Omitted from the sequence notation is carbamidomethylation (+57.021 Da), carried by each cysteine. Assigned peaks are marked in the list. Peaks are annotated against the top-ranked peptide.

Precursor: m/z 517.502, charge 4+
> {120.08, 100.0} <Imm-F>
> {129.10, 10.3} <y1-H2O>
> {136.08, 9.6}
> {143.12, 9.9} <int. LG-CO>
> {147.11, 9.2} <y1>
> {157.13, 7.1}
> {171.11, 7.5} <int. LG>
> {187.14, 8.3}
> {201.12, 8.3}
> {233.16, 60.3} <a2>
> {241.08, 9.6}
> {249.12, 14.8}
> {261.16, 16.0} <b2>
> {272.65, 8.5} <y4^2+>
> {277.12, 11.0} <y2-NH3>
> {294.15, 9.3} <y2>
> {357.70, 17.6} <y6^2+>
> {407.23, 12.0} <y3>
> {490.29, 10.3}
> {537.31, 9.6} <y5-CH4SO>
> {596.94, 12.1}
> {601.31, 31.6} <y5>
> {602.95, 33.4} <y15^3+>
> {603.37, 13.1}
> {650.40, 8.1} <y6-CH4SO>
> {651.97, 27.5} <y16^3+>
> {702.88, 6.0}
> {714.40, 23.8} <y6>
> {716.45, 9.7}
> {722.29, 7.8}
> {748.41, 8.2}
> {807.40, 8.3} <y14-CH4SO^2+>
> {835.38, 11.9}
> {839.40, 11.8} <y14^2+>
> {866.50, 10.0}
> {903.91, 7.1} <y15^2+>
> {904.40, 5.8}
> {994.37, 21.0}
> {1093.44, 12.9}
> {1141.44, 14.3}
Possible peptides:
1) LFEEFRDSDDVLGHIM[+15.9949]K, 99%
Chemical formula: C91H139N23O30S; Calculated mass: 2065.9779 Da; Share of listed intensity explained: 68%; From protein: Protein timeless homolog (TIMELESS, Q9UNS1); Taxon: Homo sapiens; Observed mass: 2065.979 Da; Order not shown by the fragments: E4-V11

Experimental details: organism=Homo sapiens. Enzyme used for proteolysis: trypsin. Fragmented using HCD.